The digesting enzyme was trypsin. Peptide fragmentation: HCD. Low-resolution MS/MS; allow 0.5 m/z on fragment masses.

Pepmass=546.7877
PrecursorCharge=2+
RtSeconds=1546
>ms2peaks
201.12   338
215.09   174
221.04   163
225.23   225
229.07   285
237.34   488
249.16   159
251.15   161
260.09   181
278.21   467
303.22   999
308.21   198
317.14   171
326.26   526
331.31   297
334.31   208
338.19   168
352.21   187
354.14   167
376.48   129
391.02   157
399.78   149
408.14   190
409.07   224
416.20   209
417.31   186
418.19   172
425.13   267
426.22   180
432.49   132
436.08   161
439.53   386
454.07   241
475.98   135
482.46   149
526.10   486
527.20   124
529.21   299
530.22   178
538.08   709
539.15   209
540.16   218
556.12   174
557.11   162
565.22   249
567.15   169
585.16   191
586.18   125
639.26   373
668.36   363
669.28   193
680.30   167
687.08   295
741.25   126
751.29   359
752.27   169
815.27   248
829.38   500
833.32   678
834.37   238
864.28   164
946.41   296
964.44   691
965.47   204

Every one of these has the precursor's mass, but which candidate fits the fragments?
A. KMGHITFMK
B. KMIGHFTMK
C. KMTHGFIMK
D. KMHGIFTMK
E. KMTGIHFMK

The peptide is KMGHITFMK (A). Count of matched b and y ions: 17 for A, 11 for B, 12 for C, 13 for D and 14 for E.

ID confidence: secure, 99%
Ion assignments:
- b2, 260.09
- y2, 278.21
- b3, 317.14
- y3, 425.13
- b4-H2O, 436.08
- b4, 454.07
- y4, 526.10
- y4 M+1, 527.20
- precursor-H2O++, 538.08
- b5, 567.15
- y5, 639.26
- b6, 668.36
- b6 M+1, 669.28
- b7, 815.27
- y7, 833.32
- y7 M+1, 834.37
- b8, 946.41
- y8, 964.44
- y8 M+1, 965.47